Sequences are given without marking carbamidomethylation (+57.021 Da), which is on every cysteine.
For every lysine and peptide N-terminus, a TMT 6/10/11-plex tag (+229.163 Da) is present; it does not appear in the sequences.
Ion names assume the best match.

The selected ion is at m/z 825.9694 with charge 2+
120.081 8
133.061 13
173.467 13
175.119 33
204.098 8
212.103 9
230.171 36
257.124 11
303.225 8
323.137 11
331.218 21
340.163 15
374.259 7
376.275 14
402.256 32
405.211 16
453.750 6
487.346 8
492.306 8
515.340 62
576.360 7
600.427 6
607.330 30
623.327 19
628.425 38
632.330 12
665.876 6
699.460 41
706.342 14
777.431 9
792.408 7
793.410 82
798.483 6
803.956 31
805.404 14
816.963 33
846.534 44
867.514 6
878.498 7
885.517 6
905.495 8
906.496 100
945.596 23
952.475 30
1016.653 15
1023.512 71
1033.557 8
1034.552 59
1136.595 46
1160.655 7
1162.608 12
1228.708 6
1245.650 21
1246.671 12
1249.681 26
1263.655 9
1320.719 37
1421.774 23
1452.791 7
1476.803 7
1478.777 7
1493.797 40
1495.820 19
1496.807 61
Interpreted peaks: 175.119 = y1, 405.211 = y3, 706.342 = y6, 805.404 = y7, 952.475 = y8, 1023.512 = y9, 1136.595 = y10, 1249.681 = y11, 1320.719 = y12, 331.218 = b1, 402.256 = b2, 515.340 = b3, 628.425 = b4, 699.460 = b5, 846.534 = b6, 945.596 = b7, 1476.803 = b12, 1228.708 = b10-H2O, 303.225 = a1, 374.259 = a2, 487.346 = a3, 600.427 = a4, 816.963 = p-H2O++, 120.081 = Imm-F, 230.171 = intact tag
Leading candidate: TALIAFVATETER
Confidence: 99%
Also possible: none in contention
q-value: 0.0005 | Protein match: Uncharacterized protein (CHLRE_02g142206v5, A0A2K3E4D4) | Position in protein: 173-185

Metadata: Source organism: Chlamydomonas reinhardtii. Recorded for this sample: material: extracellular vesicles from culture medium. Digest: trypsin. The spectra come from Orbitrap Fusion, and fragmentation was by HCD.